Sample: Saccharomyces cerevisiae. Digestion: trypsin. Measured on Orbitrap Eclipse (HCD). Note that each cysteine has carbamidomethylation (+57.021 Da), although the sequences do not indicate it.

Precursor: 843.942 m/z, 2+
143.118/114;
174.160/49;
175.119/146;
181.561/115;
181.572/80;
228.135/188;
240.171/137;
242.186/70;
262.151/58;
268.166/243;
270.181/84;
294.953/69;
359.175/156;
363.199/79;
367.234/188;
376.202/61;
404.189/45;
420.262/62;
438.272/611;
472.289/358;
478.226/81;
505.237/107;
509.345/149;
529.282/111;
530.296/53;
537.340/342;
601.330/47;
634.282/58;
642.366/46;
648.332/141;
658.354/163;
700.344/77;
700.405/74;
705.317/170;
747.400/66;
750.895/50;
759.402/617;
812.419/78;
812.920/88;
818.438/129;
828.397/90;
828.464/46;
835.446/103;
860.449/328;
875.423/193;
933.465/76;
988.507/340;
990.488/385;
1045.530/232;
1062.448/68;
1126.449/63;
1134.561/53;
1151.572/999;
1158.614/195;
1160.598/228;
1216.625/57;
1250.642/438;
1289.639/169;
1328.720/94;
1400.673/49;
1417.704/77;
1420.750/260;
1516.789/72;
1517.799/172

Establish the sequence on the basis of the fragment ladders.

Neutral precursor mass: 1685.869 Da, from m/z 843.942 at charge 2+.

The y-ion series, read from the C-terminus, with a start of 19.018 (water plus a proton):
y1 175.119: +156.101 = R
y2 262.151: +87.032 = S
y3 363.199: +101.048 = T
y4 478.226: +115.027 = D
y? 648.332: +170.106 = a gap that may be A + V, or G + L/I (this step gives no order)
y? 747.400: +99.068 = V
y? 818.438: +71.038 = A
y? 933.465: +115.027 = D
y? 990.488: +57.023 = G
y? 1160.598: +170.110 = a gap that may be A + V, or G + L/I (this step gives no order)
y? 1289.639: +129.041 = E
y? 1417.704: +128.065 = Q
Subtracting the last y ion from MH+: 269.17 = a gap that may be L/I + R (this step gives no order)

Together the steps give (269.17 Da)QE(170.110 Da)GDAV(170.106 Da)DTSR, with each open stretch written as its mass.

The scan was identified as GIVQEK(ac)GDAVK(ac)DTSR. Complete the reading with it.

GIV weighs 269.174, for the gap of 269.17.
K(ac) weighs 170.106, for the gap of 170.110.
K(ac) weighs 170.106, for the gap of 170.106.
The peptide's calculated mass is 1685.858 Da.

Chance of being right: 90%
Peak identities: y9 990.488, y10 1160.598, y11 1289.639, y1 175.119, y5 648.332, y7 818.438, a2 143.118, b3 270.181, y4 478.226, y3 363.199, y12 1417.704, y12-H2O^2 700.344, y8 933.465, a3 242.186, y6 747.400, y2 262.151, y12-NH3 1400.673